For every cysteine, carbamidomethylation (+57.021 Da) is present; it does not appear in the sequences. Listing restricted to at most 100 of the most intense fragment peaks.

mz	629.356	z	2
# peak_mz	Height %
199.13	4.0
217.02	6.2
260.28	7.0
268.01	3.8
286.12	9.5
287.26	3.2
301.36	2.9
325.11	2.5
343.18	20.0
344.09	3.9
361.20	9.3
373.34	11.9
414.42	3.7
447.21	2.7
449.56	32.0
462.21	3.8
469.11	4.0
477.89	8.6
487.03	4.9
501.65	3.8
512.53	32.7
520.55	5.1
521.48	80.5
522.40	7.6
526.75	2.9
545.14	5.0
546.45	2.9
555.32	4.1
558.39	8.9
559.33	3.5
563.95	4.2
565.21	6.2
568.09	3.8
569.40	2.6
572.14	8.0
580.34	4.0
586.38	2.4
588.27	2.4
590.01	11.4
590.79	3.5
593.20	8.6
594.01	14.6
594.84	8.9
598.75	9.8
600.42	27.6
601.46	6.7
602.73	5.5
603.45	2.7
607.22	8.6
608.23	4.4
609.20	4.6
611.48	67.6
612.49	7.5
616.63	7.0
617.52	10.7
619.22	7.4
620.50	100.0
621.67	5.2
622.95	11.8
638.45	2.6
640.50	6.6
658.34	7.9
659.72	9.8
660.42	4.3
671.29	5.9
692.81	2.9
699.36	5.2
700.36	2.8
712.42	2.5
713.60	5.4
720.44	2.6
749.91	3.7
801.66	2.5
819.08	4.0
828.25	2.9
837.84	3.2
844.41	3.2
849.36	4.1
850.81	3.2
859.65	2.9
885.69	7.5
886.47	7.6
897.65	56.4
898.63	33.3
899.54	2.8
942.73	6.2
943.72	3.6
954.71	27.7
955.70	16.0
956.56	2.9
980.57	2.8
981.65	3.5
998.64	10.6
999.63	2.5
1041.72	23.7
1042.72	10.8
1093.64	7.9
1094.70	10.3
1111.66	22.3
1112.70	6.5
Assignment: DTSGPSINILIK, confident
Modifications: none | Backbone bonds with an ion: 8 of 11 | Residues the ladder does not order: D1-T2, P5-S6, N8-I9
Peak labels: 260.28 = y2; 373.34 = y3; 600.42 = y5; 713.60 = y6; 897.65 = y8; 449.56 = y8++; 954.71 = y9; 477.89 = y9++; 1041.72 = y10; 521.48 = y10++; 361.20 = b4; 658.34 = b7; 998.64 = b10; 1111.66 = b11; 512.53 = y10-H2O++; 199.13 = b2-H2O; 286.12 = b3-H2O; 343.18 = b4-H2O; 980.57 = b10-H2O; 981.65 = b10-NH3; 1093.64 = b11-H2O; 1094.70 = b11-NH3; 620.50 = parent-H2O++; 601.46 = y5 isotope; 898.63 = y8 isotope; 955.70 = y9 isotope; 999.63 = b10 isotope; 1042.72 = y10 isotope; 1112.70 = b11 isotope

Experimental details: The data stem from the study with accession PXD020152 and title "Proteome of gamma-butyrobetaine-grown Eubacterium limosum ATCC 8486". In terms of species, the sample is from Eubacterium limosum. The sample: strain: ATCC 8486; genome: CP019962.1; material: cells; treatment: gamma-butyrobetaine as growth substrate; dose: 50 mM; medium: defined anaerobic low salt medium. Proteins were proteolysed with trypsin. Data were collected on Orbitrap Fusion. Fragment m/z values are accurate only to about 0.5.